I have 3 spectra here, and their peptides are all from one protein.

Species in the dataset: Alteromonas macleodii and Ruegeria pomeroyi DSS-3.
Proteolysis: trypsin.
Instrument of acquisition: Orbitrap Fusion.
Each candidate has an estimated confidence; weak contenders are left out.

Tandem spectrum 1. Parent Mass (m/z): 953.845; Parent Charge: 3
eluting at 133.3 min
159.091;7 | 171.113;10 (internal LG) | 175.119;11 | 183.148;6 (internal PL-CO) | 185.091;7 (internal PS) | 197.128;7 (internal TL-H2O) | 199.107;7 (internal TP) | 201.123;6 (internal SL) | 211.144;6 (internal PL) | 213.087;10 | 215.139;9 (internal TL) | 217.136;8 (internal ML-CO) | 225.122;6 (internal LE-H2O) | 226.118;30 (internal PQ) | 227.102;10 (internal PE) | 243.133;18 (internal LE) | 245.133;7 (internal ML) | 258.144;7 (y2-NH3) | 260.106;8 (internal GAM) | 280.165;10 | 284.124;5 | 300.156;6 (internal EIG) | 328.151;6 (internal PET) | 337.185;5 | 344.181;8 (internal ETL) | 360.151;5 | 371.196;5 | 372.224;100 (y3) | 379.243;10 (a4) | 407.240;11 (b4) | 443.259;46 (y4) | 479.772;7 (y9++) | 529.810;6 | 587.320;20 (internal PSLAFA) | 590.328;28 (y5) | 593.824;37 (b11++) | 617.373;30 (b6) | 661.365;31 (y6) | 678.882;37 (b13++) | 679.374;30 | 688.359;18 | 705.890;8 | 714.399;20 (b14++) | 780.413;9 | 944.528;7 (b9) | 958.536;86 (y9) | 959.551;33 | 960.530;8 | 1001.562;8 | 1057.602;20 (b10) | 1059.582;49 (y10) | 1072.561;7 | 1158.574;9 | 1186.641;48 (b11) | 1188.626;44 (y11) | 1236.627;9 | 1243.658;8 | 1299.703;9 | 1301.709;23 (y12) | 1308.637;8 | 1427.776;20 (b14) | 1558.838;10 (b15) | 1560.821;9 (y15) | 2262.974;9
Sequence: VLGHPLPETLEIGAMLETPSLAFAPQK
Probability correct: 0.99

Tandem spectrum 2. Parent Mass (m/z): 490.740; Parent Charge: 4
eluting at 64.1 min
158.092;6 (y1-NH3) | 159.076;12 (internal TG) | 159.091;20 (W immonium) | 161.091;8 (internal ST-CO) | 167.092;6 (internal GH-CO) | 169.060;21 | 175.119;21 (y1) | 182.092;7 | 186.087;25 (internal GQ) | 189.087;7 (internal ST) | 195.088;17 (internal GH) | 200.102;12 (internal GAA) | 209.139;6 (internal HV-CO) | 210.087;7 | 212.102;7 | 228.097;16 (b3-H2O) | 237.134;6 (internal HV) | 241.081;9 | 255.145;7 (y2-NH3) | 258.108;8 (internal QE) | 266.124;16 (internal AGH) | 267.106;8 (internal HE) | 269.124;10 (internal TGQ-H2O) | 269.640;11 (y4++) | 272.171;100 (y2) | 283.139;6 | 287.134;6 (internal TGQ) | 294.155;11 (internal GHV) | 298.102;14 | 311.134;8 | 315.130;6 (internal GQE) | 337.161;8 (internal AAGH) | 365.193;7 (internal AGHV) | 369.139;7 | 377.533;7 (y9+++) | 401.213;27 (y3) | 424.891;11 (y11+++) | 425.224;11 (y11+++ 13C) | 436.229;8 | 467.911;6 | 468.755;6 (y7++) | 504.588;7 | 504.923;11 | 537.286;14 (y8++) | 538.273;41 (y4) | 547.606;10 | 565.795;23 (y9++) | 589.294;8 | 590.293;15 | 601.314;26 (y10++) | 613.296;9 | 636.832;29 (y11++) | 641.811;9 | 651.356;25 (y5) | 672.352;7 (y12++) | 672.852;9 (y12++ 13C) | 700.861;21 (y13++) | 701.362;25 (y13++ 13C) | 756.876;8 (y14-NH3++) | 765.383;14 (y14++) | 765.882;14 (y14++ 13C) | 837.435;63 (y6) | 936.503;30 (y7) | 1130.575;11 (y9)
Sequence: GSTGQEGAAAGHVWLHEPR
Probability correct: 0.99

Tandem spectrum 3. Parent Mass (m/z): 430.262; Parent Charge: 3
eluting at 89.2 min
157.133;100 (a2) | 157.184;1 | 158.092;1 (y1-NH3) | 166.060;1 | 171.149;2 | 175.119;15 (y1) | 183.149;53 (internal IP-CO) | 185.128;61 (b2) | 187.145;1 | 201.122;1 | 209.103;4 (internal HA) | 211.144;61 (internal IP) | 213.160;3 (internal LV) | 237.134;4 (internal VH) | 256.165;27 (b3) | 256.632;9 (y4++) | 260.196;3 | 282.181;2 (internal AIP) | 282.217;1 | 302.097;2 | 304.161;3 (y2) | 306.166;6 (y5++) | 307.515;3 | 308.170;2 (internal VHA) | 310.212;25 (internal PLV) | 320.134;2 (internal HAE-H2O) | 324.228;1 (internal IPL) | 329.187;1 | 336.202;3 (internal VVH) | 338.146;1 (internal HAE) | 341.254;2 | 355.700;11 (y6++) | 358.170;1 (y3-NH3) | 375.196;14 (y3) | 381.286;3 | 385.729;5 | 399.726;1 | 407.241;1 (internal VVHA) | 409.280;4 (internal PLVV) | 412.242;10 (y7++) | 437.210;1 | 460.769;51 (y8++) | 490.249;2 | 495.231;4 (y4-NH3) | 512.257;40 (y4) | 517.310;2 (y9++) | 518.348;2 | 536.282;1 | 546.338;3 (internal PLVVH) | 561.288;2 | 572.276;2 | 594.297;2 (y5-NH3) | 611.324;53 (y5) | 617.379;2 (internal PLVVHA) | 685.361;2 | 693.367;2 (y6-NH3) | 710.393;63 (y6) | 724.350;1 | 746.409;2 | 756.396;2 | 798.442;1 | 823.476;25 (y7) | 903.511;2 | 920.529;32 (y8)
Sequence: ALAIPLVVHAER
Probability correct: 0.99

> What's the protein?
phosphoenolpyruvate--protein phosphotransferase (SPO3034, Q5LP18, Ruegeria pomeroyi).

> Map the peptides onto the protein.
GSTGQEGAAAGHVWLHEPR (185-203), ALAIPLVVHAER (371-382), VLGHPLPETLEIGAMLETPSLAFAPQK (590-616).

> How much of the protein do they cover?
8%, that is 58 of 747 residues.